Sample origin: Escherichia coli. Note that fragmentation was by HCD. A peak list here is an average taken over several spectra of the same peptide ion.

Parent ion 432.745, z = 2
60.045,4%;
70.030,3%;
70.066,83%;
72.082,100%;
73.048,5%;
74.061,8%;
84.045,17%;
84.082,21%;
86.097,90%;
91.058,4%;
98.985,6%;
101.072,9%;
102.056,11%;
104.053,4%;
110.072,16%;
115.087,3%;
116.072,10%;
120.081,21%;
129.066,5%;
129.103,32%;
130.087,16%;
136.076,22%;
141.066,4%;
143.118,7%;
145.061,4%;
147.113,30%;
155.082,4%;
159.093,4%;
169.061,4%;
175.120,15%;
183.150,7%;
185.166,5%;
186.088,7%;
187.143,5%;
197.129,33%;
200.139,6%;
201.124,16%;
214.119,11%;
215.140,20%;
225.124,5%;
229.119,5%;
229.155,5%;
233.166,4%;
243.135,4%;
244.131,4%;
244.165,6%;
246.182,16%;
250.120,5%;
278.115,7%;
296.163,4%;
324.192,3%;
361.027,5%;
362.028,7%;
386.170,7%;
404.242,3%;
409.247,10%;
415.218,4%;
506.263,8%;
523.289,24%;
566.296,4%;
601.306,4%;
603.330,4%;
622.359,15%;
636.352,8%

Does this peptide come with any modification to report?
None to report.

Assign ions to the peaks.
y1 = 147.113 | y2 = 246.182 | y3 = 409.247 | y4 = 523.289 | y5 = 622.359 | b2 = 243.135 | y1-H2O = 129.103 | y1-NH3 = 130.087 | y2-NH3 = 229.155 | y4-NH3 = 506.263 | b2-H2O = 225.124 | b3-H2O = 324.192 | b5-H2O = 601.306 | a1 = 102.056 | a2 = 215.140 | VN internal = 214.119 | NY-CO internal = 250.120 | NY internal = 278.115 | imm V = 72.082 | imm E-H2O = 84.045 | imm K-NH3 = 84.082 | imm L/I = 86.097 | imm Y = 136.076

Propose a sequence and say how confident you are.
ELVNYVK
Confidence: 99%

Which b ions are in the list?
b2.